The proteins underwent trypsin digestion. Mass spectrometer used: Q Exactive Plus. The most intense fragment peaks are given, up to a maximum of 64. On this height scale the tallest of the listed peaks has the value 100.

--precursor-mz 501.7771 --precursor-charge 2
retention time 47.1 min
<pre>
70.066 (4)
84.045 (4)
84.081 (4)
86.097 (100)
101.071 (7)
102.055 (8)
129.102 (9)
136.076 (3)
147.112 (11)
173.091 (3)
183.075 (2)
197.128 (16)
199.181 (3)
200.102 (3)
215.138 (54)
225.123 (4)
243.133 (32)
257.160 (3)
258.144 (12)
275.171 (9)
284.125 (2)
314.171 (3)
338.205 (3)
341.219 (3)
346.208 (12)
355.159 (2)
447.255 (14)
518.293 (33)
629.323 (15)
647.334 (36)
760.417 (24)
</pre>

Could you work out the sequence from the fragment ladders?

With m/z 501.7771 and charge 2+, the precursor has a neutral mass of 1001.540 Da.

y series, reading in from the C-terminus, initial value water plus a proton (19.018):
y1 147.112: +128.094 = K
y2 275.171: +128.059 = Q
y3 346.208: +71.037 = A
y4 447.255: +101.047 = T
y5 518.293: +71.038 = A
y6 647.334: +129.041 = E
y7 760.417: +113.083 = L/I
Delta (MH+ - last y): 242.13 = maybe E + L/I, or K + N; order not shown

These steps get as far as <242.13>LEATAQK, leaving the gaps open. Mass does not tell L from I, so L stands for either.

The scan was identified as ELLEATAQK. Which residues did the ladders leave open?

242.13 = EL (calculated 242.127)
The peptide's calculated mass is 1001.539 Da.

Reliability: near certain
Annotated peaks: imm(E-18) at 84.05; imm(K-17) at 84.08; imm(L/I) at 86.10; imm(Q) at 101.07; a1 at 102.06; y1-18 at 129.10; y1 at 147.11; int AT at 173.09; int AQ at 200.10; a2 at 215.14; b2-18 at 225.12; b2 at 243.13; y2-18 at 257.16; y2-17 at 258.14; y2 at 275.17; int LEA at 314.17; b3-18 at 338.21; y3 at 346.21; y4 at 447.26; y5 at 518.29; y6-18 at 629.32; y6 at 647.33; y7 at 760.42